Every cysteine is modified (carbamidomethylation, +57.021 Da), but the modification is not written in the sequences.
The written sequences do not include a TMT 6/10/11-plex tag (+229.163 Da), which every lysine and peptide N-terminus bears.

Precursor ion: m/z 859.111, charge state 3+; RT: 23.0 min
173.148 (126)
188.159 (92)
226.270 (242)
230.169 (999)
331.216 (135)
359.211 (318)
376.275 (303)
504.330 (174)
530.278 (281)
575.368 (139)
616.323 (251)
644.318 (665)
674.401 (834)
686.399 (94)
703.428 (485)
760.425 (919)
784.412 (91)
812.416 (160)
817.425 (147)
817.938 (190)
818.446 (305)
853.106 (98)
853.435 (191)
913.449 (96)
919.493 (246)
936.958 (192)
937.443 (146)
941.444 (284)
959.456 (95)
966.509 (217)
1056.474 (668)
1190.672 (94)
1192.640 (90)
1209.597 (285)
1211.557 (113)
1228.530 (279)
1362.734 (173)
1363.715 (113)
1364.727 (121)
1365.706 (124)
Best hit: EGNNPAEN(deam)GDAKTDQAQK
P(correct): 0.99
Also possible: none
Modifications: deamidation on N8 | Calculated monoisotopic mass: 2574.3130 Da | Explained intensity: 81% | Source protein: Non-histone chromosomal protein HMG-17 (HMGN2, P05204) | Taxon: Homo sapiens | Observed mass: 2574.311 Da | Residues the ladder does not order: G2-N3, P5-A6, G9-D10, A11-K12
Explained peaks: 230.169 = whole tag, 331.216 = a1, 359.211 = b1, 376.275 = y1, 504.330 = y2, 530.278 = b3, 575.368 = y3, 616.323 = a4, 644.318 = b4, 674.401 = y8^2+, 686.399 = y4-NH3, 703.428 = y4, 760.425 = y10^2+, 784.412 = a6, 812.416 = b6, 817.938 = y11^2+, 818.446 = y5, 853.106 = prec-H2O^3+, 853.435 = prec-NH3^3+, 913.449 = a7, 919.493 = y6, 936.958 = b14^2+, 941.444 = b7, 966.509 = y14^2+, 1056.474 = b8, 1228.530 = b10

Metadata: The sample derives from Homo sapiens. The sample: strain: SaOS-2; material: osteosarcoma cells; tmt mix: MST4 overexpression and empty vector control, three replicates each. enzyme=trypsin. Instrument = Orbitrap Fusion; fragmentation = HCD.